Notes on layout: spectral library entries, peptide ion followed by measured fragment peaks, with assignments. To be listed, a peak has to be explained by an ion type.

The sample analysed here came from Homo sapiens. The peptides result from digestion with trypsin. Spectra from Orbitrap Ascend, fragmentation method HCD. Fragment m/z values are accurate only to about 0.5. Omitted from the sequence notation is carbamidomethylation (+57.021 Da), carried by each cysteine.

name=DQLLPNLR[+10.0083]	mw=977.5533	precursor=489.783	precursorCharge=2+
167.11; 2 y1-H2O
185.14; 9 y1
216.09; 2 a2
226.12; 5 b2-H2O
227.06; 13 b2-NH3
244.07; 57 b2
280.18; 4 y2-H2O
312.13; 8 y5²⁺
340.19; 6 b3-NH3
357.14; 18 b3
395.22; 3 y3-NH3
412.35; 3 y3
509.34; 100 y4
510.31; 5 y4+i
604.38; 4 y5-H2O
622.41; 48 y5
735.48; 63 y6
736.39; 5 y6+i
END
Confidence in the match: 99%

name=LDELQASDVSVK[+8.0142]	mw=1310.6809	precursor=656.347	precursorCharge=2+
201.06; 26 a2
229.06; 64 b2
254.10; 10 y2
323.23; 14 y3-H2O
340.12; 12 b3-H2O
341.24; 25 y3
357.19; 18 y7²⁺
358.14; 87 b3
359.11; 12 b3+i
440.17; 11 y4
443.27; 23 a4
453.17; 11 b4-H2O
471.21; 37 b4
472.10; 8 b4+i
555.31; 9 y5
642.43; 31 y6
647.54; 9 p-H2O²⁺
670.25; 8 b6
713.46; 100 y7
823.47; 20 y8-H2O
824.41; 62 y8-NH3
841.47; 96 y8
954.64; 40 y9
1083.56; 33 y10
1198.58; 28 y11
END
Confidence in the match: 99%